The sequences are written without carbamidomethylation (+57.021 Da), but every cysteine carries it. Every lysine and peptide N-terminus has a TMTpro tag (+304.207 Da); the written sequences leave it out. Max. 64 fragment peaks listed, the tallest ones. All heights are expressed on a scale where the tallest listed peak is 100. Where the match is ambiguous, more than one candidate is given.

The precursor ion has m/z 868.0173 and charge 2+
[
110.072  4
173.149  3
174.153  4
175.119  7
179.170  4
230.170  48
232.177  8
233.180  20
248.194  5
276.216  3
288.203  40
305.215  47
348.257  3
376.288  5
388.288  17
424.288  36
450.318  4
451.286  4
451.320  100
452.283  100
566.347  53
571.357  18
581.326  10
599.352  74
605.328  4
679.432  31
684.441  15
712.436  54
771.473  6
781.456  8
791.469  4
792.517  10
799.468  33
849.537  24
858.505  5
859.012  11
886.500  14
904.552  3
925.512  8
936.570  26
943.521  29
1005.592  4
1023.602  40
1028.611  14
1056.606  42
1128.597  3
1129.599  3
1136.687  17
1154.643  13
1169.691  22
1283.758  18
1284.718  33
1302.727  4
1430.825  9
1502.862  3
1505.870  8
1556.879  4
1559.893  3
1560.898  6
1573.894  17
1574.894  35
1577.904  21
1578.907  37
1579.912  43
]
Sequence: FFLSSGLIDK (confidence 0.99)
Molecular formula: C70[13C]14H133N13[15N]4O21
Theoretical neutral mass: 1734.0213 Da
Mass error: -0.7 ppm
Share of listed intensity explained: 68%
Protein: Transmembrane protein 43 (TMEM43, Q9BTV4)
Neutral mass: 1734.020 Da
Order not shown by the fragments: none
Peak annotations:
[
110.072  4 "none"
173.149  3 "none"
174.153  4 "none"
175.119  7 "none"
179.170  4 "none"
230.170  48 "none"
232.177  8 "none"
233.180  20 "none"
248.194  5 "none"
276.216  3 "none"
288.203  40 "none"
305.215  47 "whole tag"
348.257  3 "none"
376.288  5 "none"
388.288  17 "none"
424.288  36 "a1"
450.318  4 "none"
451.286  4 "none"
451.320  100 "y1"
452.283  100 "b1"
566.347  53 "y2"
571.357  18 "a2"
581.326  10 "none"
599.352  74 "b2"
605.328  4 "none"
679.432  31 "y3"
684.441  15 "a3"
712.436  54 "b3"
771.473  6 "a4"
781.456  8 "b4-H2O"
791.469  4 "none"
792.517  10 "y4"
799.468  33 "b4"
849.537  24 "y5"
858.505  5 "a5"
859.012  11 "p-H2O++"
886.500  14 "b5"
904.552  3 "none"
925.512  8 "b6-H2O"
936.570  26 "y6"
943.521  29 "b6"
1005.592  4 "y7-H2O"
1023.602  40 "y7"
1028.611  14 "a7"
1056.606  42 "b7"
1128.597  3 "none"
1129.599  3 "none"
1136.687  17 "y8"
1154.643  13 "none"
1169.691  22 "b8"
1283.758  18 "y9"
1284.718  33 "b9"
1302.727  4 "none"
1430.825  9 "none"
1502.862  3 "none"
1505.870  8 "none"
1556.879  4 "none"
1559.893  3 "none"
1560.898  6 "none"
1573.894  17 "none"
1574.894  35 "none"
1577.904  21 "none"
1578.907  37 "none"
1579.912  43 "none"
]

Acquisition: Conditions of this sample: organism: Homo sapiens; influenza A virus; strain: A549; material: cells; fraction: F14. Proteolysis: trypsin. The data were collected using HCD fragmentation.